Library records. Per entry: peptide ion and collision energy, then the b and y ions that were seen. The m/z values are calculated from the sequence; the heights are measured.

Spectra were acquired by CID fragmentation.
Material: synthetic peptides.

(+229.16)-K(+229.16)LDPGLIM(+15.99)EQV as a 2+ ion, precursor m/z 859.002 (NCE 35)
485.310 1 b5++
522.223 3 y4
541.852 5 b6++
587.428 5 b1
598.394 11 b7++
635.307 1 y5
671.912 7 b8++
700.512 4 b2
736.433 12 b9++
800.463 23 b10++
805.412 1 y7
815.539 100 b3
902.465 46 y8
969.613 2 b5
1017.492 1 y9
1082.697 9 b6
1195.781 14 b7
1342.817 2 b8
1471.859 1 b9

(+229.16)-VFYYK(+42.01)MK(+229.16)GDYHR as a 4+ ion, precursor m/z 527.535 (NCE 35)
175.119 2 y1
238.124 7 y3++
312.178 3 y2
324.148 4 y5++
329.239 2 b1
335.521 2 y6+++
379.201 12 y7+++
435.903 20 y8+++
475.241 15 y3
476.307 19 b2
486.773 34 b5++
487.617 14 b7+++
490.257 38 y9+++
502.777 40 y6++
506.625 6 b8+++
544.612 3 y10+++
552.294 1 b6++
568.298 100 y7++
590.268 5 y4
593.634 1 y11+++
639.370 41 b3
645.008 7 b11+++
647.290 30 y5
653.350 84 y8++
730.922 7 b7++
734.882 30 y9++
802.434 16 b4
816.414 8 y10++
898.478 2 b10++
972.539 9 b5

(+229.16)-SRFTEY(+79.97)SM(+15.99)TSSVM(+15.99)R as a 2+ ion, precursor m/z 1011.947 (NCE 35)
322.154 3 y2
421.223 6 y3
422.189 4 y7++
465.705 2 y8++
473.303 26 b2
508.255 8 y4
587.219 5 y9++
590.766 3 b7++
595.287 26 y5
620.372 21 b3
664.283 3 b8++
696.334 17 y6
714.807 2 b9++
721.419 13 b4
758.323 7 b10++
775.799 7 y12++
801.839 5 b11++
843.370 17 y7
850.462 100 b5
851.373 35 b12++
853.849 17 y13++
924.891 49 b13++
930.402 82 y8
1093.492 20 b6
1173.432 51 y9
1180.524 10 b7
1302.474 4 y10
1327.559 12 b8
1403.522 13 y11
1428.607 6 b9
1515.639 6 b10
1550.590 8 y12
1602.671 4 b11
1701.739 2 b12
1848.775 14 b13

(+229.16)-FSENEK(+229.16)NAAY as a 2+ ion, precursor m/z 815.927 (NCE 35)
377.239 12 b1
464.271 5 b2
593.313 14 b3
597.332 18 b6++
654.353 42 b7++
689.872 77 b8++
707.356 7 b4
725.391 100 b9++
795.456 19 y5
836.399 17 b5
924.499 6 y6
1038.542 19 y7
1167.584 6 y8
1193.657 2 b6
1254.616 20 y9

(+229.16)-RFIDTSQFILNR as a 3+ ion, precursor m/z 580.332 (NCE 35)
175.119 2 y1
193.639 2 b1++
267.173 3 b2++
289.162 1 y2
323.716 3 b3++
381.229 100 b4++
386.271 3 b1
402.246 11 y3
431.753 4 b5++
439.248 1 y7++
475.269 4 b6++
515.330 14 y4
539.298 14 b7++
603.828 1 y10++
612.832 14 b8++
646.424 2 b3
662.398 18 y5
669.374 20 b9++
725.916 10 b10++
761.451 3 b4
782.938 14 b11++
790.457 7 y6
877.489 4 y7
949.530 1 b6
978.537 30 y8
1077.589 2 b7
1224.657 1 b8

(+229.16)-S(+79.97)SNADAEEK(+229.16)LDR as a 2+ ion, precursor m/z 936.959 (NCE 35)
290.146 2 y2
397.169 4 b1
403.230 2 y3
545.309 2 y7++
598.244 2 b3
602.822 2 y8++
669.281 4 b4
738.878 11 y11++
760.488 18 y4
784.308 51 b5
792.390 4 b10++
849.903 10 b11++
855.345 5 b6
984.387 8 b7
1018.573 3 y6
1089.610 100 y7
1113.430 9 b8
1204.637 8 y8
1275.674 3 y9
1389.717 4 y10
1470.688 2 b9
1476.749 11 y11
1583.772 3 b10
1698.799 30 b11

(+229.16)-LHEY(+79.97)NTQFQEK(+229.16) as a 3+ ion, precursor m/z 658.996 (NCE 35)
317.192 6 y3++
343.254 2 b1
376.276 35 y1
390.726 6 y4++
426.696 3 b4++
454.756 3 y5++
480.313 4 b2
483.718 18 b5++
505.318 62 y2
534.242 23 b6++
562.301 2 y7++
598.271 100 b7++
609.356 9 b3
633.377 58 y3
671.805 23 b8++
735.834 53 b9++
780.445 59 y4
800.356 43 b10++
816.866 2 y10++
852.385 5 b4
908.504 8 y5
966.428 9 b5
1067.476 7 b6
1195.535 12 b7
1342.603 4 b8

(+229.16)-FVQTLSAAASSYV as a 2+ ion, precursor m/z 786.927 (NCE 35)
455.214 20 y4
526.251 20 y5
597.288 20 y6
604.366 20 b3
705.413 10 b4
755.357 100 y8
818.497 70 b5
905.529 20 b6
976.567 30 b7
1047.604 50 b8
1118.641 60 b9
1205.673 20 b10

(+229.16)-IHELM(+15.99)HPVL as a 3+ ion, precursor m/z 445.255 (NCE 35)
240.660 6 b2++
305.182 16 b3++
328.223 31 y3
343.254 3 b1
361.724 9 b4++
427.726 6 y7++
435.241 9 b5++
480.313 19 b2
503.771 100 b6++
552.297 9 b7++
601.831 44 b8++
612.317 6 y5
725.401 3 y6
869.475 9 b5

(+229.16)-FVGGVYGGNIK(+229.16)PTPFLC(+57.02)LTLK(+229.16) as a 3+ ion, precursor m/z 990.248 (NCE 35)
376.276 17 y1
377.239 15 b1
476.307 11 b2
489.360 8 y2
533.328 7 b3
562.341 2 y7++
590.350 22 b4
610.867 5 y8++
661.391 8 y9++
689.418 21 b5
703.492 7 y4
709.918 1 y10++
775.958 100 b11++
824.485 6 b12++
852.482 22 b6
863.522 17 y5
875.009 21 b13++
888.547 12 y11++
909.503 6 b7
923.535 4 b14++
945.089 6 y12++
976.606 8 y6
997.069 5 b15++
1002.110 2 y13++
1030.621 4 y14++
1053.611 15 b16++
1059.131 12 y15++
1080.568 14 b9
1123.675 2 y7
1133.627 11 b17++
1140.663 23 y16++
1190.197 10 y17++
1193.652 16 b10
1218.708 11 y18++
1220.727 32 y8
1240.692 9 b19++
1247.219 35 y19++
1297.234 39 b20++
1321.775 6 y9
1418.828 72 y10
1550.910 9 b11
1749.010 4 b13
1776.086 4 y11

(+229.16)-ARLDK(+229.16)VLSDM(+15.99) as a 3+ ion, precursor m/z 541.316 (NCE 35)
343.213 100 b4++
728.948 50 b9++

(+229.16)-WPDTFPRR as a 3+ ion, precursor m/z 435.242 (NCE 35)
175.119 5 y1
214.640 6 y3++
288.174 2 y4++
338.698 100 y5++
416.250 5 b1
428.273 5 y3
444.738 2 y7++
565.303 3 b7++
575.341 2 y4
628.329 43 b3
729.377 3 b4

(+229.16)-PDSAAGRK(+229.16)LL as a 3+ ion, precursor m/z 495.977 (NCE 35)
245.186 4 y2
379.776 1 y4++
408.287 1 y5++
442.250 71 b2
443.805 37 y6++
479.324 5 y7++
522.840 100 y8++
529.282 6 b3
580.353 5 y9++
600.319 20 b4
602.444 14 y3
621.372 9 b8++
671.356 9 b5
677.914 9 b9++
728.378 4 b6
886.604 3 y6